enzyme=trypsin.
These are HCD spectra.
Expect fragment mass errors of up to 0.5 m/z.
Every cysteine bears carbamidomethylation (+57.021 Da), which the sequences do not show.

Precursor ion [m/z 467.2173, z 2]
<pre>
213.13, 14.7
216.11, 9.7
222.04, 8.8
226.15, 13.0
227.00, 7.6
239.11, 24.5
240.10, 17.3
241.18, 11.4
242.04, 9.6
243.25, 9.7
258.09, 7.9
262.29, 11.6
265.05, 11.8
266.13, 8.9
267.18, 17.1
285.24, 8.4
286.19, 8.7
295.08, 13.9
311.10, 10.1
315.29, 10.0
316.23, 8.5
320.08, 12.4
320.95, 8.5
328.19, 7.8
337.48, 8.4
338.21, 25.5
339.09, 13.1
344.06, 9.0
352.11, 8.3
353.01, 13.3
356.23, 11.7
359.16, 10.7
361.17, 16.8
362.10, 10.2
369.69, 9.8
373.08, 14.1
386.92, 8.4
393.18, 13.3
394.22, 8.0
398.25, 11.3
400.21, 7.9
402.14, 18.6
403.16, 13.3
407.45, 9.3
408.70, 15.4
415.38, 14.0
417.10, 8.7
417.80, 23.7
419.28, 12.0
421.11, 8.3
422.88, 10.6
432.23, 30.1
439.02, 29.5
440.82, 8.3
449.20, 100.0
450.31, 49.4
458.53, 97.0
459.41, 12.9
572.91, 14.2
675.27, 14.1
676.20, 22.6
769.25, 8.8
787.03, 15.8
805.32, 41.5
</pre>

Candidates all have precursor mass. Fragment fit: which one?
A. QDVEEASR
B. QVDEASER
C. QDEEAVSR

Option C. Ion types: b and y; matched: 3 for A, 2 for B and 7 for C.

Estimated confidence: 98%
Peak labels:
m/z 458.53: prec-H2O++
m/z 805.32: y7
m/z 432.23: y4
m/z 361.17: y3
m/z 373.08: b3
m/z 216.11: a2